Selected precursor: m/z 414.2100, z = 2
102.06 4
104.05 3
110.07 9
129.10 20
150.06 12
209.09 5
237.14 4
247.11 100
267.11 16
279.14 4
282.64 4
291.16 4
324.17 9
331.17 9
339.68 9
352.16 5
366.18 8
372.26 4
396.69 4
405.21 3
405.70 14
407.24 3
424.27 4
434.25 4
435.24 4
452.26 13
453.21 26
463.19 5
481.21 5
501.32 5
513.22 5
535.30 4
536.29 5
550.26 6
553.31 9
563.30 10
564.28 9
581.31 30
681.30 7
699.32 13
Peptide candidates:
- KSVHEPM (0.98)
Mods: none
Monoisotopic mass: 826.4007 Da
Bond coverage: 5 of 6
Protein match: ATP synthase subunit alpha (atpA, A0A4P6HP40)
Residues: 140-146
Specificity: one end was not made by the enzyme
Stretches of unproven order: S2-V3
Annotation:
102.06 4 immonium E
104.05 3 immonium M
110.07 9 immonium H
129.10 20 ?
150.06 12 y1+
209.09 5 ?
237.14 4 int(VH)
247.11 100 y2+
267.11 16 int(HE)
279.14 4 ?
282.64 4 b5-NH3++
291.16 4 b5++
324.17 9 int(SVH)
331.17 9 b6-NH3++
339.68 9 b6++
352.16 5 ?
366.18 8 int(VHE)
372.26 4 ?
396.69 4 ?
405.21 3 parent-H2O++
405.70 14 parent-NH3++
407.24 3 ?
424.27 4 a4+
434.25 4 b4-H2O+
435.24 4 b4-NH3+
452.26 13 b4+
453.21 26 int(SVHE)
463.19 5 ?
481.21 5 ?
501.32 5 ?
513.22 5 y4+
535.30 4 ?
536.29 5 ?
550.26 6 ?
553.31 9 a5+
563.30 10 b5-H2O+
564.28 9 b5-NH3+
581.31 30 b5+
681.30 7 y6-H2O+
699.32 13 y6+

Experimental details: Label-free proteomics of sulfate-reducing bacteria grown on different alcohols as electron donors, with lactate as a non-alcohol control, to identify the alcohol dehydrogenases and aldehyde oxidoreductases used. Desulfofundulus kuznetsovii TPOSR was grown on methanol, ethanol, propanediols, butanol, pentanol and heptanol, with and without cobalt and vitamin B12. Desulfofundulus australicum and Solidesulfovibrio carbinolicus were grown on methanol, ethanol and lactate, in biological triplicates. Sample conditions: material: cells; genotype: wild type; treatment: electron donor: ethanol; dose: 20 mM; medium: sulfate basal medium with cobalt and vitamin B12; time: mid-exponential phase. Peptides were produced with trypsin as the protease. The measurements used Orbitrap Exploris 480 as the mass spectrometer and HCD for fragmentation.